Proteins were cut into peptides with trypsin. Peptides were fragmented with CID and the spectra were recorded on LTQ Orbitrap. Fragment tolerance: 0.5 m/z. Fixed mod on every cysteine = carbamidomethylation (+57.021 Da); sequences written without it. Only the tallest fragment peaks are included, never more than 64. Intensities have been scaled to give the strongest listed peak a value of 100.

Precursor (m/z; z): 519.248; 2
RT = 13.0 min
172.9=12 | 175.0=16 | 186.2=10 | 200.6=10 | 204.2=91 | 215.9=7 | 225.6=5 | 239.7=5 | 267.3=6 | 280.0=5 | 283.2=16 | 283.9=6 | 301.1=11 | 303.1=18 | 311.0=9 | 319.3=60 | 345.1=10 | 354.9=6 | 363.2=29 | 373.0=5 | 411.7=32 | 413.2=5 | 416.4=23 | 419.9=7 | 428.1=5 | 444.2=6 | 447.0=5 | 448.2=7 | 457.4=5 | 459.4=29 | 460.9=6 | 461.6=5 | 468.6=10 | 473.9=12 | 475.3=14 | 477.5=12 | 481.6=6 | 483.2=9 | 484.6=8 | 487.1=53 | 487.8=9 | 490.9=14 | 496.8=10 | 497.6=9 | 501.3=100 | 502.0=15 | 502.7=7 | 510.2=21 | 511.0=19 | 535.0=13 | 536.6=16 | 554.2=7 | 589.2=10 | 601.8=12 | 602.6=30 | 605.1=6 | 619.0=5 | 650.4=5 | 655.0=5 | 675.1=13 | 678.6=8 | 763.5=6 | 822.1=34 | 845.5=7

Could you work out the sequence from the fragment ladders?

The precursor is at m/z 519.248, its charge is 2+, and its neutral mass is 1036.481 Da.

y series (read from the C-terminus; start 19.018, water plus a proton):
y1 175.0: +156.0 = R
y2 303.1: +128.1 = K/Q
y3 416.4: +113.3 = L/I
y5 675.1: +258.7 = a gap that may be C(+57.02) + V, or K/Q + M (this step gives no order)
y6 822.1: +147.0 = perhaps F, or M(+15.99)
What is left from the last y ion to MH+: 215.4 = a gap that may be K/Q + S, or N + T (this step gives no order)

b series, read from the N-terminus, beginning at a proton (1.007):
b2 215.9: +214.9 = a gap that may be K/Q + S, or N + T (this step gives no order)
b3 363.2: +147.3 = perhaps F, or M(+15.99)
b4 490.9: +127.7 = K/Q

The complement of y 416.4 lies 131.2 from b 490.9: M

Sequence with mass gaps: <gap 214.9><gap 147.3>(K/Q)ML(K/Q)R. Read L as L or I.

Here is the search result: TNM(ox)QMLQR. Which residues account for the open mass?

TN accounts for the 214.9 gap (calc. 215.091).
M(ox) accounts for the 147.3 gap (calc. 147.035).
The peptide's calculated mass is 1036.479 Da.

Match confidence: 99%
Peaks accounted for:
| m/z | ion |
|---|---|
| 175.0 | y1 |
| 303.1 | y2 |
| 416.4 | y3 |
| 675.1 | y5 |
| 822.1 | y6 |
| 411.7 | y6^2 |
| 468.6 | y7^2 |
| 215.9 | b2 |
| 363.2 | b3 |
| 490.9 | b4 |
| 345.1 | b3-H2O |
| 605.1 | b5-NH3 |
| 510.2 | prec-H2O^2 |